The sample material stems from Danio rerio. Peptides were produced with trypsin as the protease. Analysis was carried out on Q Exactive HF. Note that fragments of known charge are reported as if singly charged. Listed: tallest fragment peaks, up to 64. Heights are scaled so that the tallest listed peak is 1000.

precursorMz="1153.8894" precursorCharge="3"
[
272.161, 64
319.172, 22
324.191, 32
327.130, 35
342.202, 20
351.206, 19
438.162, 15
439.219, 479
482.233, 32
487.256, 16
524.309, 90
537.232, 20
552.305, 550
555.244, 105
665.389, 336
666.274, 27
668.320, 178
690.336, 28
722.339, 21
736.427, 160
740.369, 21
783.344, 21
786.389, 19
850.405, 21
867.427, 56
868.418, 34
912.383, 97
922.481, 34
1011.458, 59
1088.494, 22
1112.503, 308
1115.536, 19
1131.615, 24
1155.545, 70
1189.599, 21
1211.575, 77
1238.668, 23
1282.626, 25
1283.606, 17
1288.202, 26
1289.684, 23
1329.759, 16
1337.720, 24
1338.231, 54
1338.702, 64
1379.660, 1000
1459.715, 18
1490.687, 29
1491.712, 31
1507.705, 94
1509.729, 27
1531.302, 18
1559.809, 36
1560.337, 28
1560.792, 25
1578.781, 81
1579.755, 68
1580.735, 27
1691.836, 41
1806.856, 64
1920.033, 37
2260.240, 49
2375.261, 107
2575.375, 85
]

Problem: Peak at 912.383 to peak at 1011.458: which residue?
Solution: That is a gap of 99.075, so it matches valine (V) (residue mass 99.068).

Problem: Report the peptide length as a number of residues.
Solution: Peptide length = 31 residues.

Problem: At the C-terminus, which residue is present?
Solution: Arginine, i.e. R.

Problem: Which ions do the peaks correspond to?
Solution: 272.161 -> internal AVT; 319.172 -> y3; 324.191 -> b3; 327.130 -> internal PDN; 342.202 -> internal IDL; 439.219 -> b4; 482.233 -> y4; 524.309 -> a5; 552.305 -> b5; 555.244 -> internal PDNLD; 665.389 -> b6; 668.320 -> y5; 690.336 -> y12^2; 736.427 -> b7; 783.344 -> y6; 912.383 -> y7; 922.481 -> b9; 1011.458 -> y8; 1112.503 -> y9; 1211.575 -> y10; 1282.626 -> y11; 1379.660 -> y12; 1490.687 -> y13-NH3; 1507.705 -> y13; 1578.781 -> y14; 1691.836 -> y15; 1806.856 -> y16

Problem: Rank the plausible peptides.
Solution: (pyro)-QVIDLLAEGYEPDNLDIAQPAVTVEDWYSGR - 0.99